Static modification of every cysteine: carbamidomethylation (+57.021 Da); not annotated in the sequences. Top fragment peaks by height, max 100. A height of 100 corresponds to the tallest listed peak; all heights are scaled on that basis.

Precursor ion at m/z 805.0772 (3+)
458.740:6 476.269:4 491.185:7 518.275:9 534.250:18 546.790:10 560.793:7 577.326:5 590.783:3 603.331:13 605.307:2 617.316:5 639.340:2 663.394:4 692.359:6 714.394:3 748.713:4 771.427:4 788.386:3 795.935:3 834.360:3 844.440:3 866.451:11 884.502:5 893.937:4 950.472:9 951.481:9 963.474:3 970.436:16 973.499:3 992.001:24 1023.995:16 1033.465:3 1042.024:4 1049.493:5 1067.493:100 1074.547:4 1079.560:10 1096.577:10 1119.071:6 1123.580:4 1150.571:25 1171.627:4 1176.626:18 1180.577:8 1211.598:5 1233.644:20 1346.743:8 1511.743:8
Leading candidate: IGPVM(ox)ITRW(ox)FLPYDDTLESK - moderate
Precursor neutral mass: 2412.210 Da
Labelled peaks:
  476.269 y4
  518.275 internal M(ox)ITR
  534.250 y9(2+)
  577.326 y5
  590.783 y10(2+)
  617.316 b10(2+)
  692.359 y6
  714.394 internal PVM(ox)ITR
  884.502 b8
  893.937 y14(2+)
  950.472 y15(2+)
  970.436 y8
  992.001 y16-CH4SO(2+)
  1023.995 y16(2+)
  1049.493 y9-H2O
  1067.493 y9
  1150.571 y19(2+)
  1180.577 y10
  1233.644 b10
  1346.743 b11

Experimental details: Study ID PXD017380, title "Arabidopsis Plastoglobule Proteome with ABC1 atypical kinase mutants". Species: Arabidopsis thaliana. The sample: strain: Col-0; time: 2.5 weeks growth; medium: soil, 16 hour photoperiod. The peptides result from digestion with trypsin. Mass spectrometer used: Q Exactive.